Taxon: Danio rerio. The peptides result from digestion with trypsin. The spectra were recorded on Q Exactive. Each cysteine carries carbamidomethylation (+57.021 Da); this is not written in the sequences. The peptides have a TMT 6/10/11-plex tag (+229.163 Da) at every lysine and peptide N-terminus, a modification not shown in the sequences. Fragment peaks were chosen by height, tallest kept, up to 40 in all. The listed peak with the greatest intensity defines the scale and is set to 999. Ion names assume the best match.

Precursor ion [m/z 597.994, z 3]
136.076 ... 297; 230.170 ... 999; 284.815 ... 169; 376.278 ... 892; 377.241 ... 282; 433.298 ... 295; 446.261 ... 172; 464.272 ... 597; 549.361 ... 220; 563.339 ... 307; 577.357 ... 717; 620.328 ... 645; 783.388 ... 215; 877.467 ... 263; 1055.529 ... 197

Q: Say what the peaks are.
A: {"376.278": "y1 +K", "433.298": "y2 +G", "877.467": "y6", "377.241": "b1 +F", "464.272": "b2 +S", "577.357": "b3 +L", "446.261": "b2-H2O", "549.361": "a3", "230.170": "intact tag"}

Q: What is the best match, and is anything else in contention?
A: {"FSLPGSPPESMGK": "99%"}

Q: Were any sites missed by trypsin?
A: No missed cleavages.